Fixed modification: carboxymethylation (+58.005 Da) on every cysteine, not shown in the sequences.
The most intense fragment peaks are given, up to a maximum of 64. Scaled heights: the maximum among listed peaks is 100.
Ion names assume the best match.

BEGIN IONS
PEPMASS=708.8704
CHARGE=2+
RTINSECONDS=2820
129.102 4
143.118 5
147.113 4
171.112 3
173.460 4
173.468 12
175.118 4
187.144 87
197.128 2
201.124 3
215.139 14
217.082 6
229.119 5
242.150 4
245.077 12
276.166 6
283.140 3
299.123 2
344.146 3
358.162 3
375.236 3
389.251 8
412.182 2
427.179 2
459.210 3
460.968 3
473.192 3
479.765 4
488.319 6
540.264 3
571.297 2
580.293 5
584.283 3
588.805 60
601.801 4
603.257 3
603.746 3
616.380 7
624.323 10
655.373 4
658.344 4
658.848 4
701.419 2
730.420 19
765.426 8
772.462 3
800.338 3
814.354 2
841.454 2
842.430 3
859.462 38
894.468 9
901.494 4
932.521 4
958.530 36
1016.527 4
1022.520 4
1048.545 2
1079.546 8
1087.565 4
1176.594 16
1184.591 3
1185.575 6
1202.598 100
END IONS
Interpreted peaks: y1 = 175.118, a2 = 187.144, b2-18 = 197.128, int. IN(+0.98)-28 = 201.124, b2 = 215.139, int. N(+0.98)E-28 = 217.082, int. IN(+0.98) = 229.119, int. N(+0.98)E = 245.077, y2 = 276.166, int. N(+0.98)EV = 344.146, int. IN(+0.98)E = 358.162, y3 = 389.251, b4 = 459.210, y8^2+ = 479.765, y4 = 488.319, b5-18 = 540.264, y10^2+ = 601.801, y5 = 616.380, y11^2+ = 658.344, y11^2+ iso1 = 658.848, y6 = 730.420, y7-18 = 841.454, y7-17 = 842.430, y7 = 859.462, y8 = 958.530, y9 = 1087.565, y10-18 = 1184.591, y10-17 = 1185.575, y10 = 1202.598
Sequence: TIN(+0.98)EVENQVLTR
Conf.: confident, 99%
PTMs: deamidation on N3; Elemental formula: C59H101N17O23; Error: +0.4 ppm; Intensity explained: 65%; Bonds covered: 11 of 11; Observed mass: 1415.726 Da

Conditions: The sample under study is from Sus scrofa. Recorded for this sample: material: vocal fold; treatment: native (not decellularized). Digested with trypsin. The mass spectrometer used for acquisition was Orbitrap Fusion.